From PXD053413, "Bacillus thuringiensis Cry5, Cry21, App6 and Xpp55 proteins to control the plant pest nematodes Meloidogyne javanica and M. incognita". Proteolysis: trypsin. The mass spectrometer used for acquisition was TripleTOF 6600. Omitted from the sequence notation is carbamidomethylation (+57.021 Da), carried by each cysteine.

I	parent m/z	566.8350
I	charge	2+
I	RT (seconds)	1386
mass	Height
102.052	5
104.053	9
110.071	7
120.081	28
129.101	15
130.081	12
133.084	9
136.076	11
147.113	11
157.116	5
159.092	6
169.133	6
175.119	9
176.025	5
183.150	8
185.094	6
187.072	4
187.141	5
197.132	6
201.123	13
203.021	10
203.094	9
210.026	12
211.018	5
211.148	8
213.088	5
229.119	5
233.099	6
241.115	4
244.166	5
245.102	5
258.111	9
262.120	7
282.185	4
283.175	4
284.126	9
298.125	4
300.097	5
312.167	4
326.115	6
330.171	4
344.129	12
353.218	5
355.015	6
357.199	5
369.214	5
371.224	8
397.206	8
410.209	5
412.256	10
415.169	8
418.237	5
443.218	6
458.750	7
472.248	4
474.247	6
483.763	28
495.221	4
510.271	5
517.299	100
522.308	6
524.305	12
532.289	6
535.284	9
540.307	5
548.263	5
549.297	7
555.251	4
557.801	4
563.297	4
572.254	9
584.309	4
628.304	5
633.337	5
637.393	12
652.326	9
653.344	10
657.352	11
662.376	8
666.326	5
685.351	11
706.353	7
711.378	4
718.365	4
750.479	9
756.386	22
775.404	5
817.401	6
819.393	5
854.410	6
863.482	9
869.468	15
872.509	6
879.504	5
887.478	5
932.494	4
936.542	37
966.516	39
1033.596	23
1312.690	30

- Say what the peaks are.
  147.113: y1 +K; 524.305: y4 +TYL; 637.393: y5 +L; 750.479: y6 +I; 936.542: y8 +GE; 1033.596: y9 +P; 517.299: y9++; 197.132: b2 +VP; 129.101: y1-H2O; 169.133: a2; 284.126: int. PGE; 397.206: int. PGEI; 136.076: imm(Y)

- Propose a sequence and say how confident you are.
  VPGEILTYLK
Assignment confidence: high
Probable second peptide in the scan: ETMAADIPLAIEHMR (3+, m/z 566.62): 175.119: y1; 443.218: y3; 685.351: y5; 756.386: y6; 869.468: y7; 966.516: y8